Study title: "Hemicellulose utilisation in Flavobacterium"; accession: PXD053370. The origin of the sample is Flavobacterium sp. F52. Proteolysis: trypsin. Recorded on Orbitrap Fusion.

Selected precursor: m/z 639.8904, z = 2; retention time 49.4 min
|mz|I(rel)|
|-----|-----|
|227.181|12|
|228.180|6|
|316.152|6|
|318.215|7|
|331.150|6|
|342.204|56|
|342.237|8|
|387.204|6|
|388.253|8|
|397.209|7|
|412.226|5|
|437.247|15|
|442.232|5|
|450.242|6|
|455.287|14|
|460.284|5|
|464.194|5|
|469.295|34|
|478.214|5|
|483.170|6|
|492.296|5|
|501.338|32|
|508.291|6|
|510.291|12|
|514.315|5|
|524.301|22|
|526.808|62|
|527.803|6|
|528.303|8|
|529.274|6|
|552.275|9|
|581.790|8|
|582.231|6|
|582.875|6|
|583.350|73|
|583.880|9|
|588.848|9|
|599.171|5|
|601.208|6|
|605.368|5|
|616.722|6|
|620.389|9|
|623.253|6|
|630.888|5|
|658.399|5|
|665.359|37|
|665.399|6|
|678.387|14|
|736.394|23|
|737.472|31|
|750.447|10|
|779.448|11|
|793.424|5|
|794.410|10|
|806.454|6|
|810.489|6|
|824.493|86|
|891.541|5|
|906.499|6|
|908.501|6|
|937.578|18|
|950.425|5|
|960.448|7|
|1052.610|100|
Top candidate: LIDLSVHIAGLK, probability 99%
Modifications: none; Chemical formula: C59H103N15O16; Mass error: -3.5 ppm; Matched intensity: 62%; Protein: Glyceraldehyde-3-phosphate dehydrogenase (gapA, A0A1G5HCQ8); Observed mass: 1277.766 Da; Order not fixed by the main ion series: V6-H7, A9-G10, L11-K12
Annotated peaks:
316.152,internal DLS
342.204,b3
388.253,y4
437.247,internal LSVH
455.287,b4
460.284,y9-H2O²⁺
469.295,y9²⁺
501.338,y5
510.291,b10²⁺
524.301,b5-H2O
526.808,y10²⁺
583.350,y11²⁺
630.888,prec-H2O²⁺
737.472,y7
824.493,y8
891.541,b8
937.578,y9
1052.610,y10